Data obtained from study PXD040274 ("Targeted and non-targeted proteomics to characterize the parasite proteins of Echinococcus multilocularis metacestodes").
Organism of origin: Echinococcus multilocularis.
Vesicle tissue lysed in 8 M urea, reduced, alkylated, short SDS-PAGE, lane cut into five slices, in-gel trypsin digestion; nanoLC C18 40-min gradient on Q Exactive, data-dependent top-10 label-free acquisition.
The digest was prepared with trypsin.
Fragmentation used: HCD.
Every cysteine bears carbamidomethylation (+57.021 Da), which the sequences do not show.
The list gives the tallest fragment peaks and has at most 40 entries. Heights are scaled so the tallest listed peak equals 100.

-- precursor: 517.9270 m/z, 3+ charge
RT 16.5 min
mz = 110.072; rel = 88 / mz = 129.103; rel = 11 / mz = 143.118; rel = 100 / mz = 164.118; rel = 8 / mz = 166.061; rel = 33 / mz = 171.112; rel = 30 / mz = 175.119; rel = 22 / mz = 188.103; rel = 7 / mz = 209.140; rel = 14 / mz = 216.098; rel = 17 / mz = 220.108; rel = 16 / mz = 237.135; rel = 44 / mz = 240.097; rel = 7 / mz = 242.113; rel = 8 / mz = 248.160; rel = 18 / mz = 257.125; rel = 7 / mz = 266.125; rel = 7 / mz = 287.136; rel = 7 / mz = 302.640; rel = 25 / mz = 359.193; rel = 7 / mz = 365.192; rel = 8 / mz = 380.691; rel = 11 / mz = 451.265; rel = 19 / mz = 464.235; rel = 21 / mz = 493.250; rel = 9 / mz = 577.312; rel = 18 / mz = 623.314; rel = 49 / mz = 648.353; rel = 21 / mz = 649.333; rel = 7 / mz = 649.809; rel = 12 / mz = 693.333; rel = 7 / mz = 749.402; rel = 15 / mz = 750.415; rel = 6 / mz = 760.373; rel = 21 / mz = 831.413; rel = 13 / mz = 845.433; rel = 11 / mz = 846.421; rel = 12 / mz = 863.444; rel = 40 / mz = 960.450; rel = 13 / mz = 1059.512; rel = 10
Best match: VHQQVEAHGDYIR [confident]
Molecular formula: C67H102N22O21
Share of listed intensity explained: 43%
Source protein: Beta'-coat protein (EmuJ_000262400, A0A087W284)
Protein positions: 92-104
Species: Echinococcus multilocularis
Neutral mass: 1550.759 Da
Fragment assignments: 175.119: y1 +R | 451.265: y3 +YI | 623.314: y5 +GD | 760.373: y6 +H | 380.691: y6++ | 831.413: y7 +A | 960.450: y8 +E | 1059.512: y9 +V | 237.135: b2 +VH | 365.192: b3 +Q | 493.250: b4 +Q | 649.809: y11-NH3++ | 209.140: a2 | 257.125: internal QQ | 266.125: internal HQ | 110.072: H immonium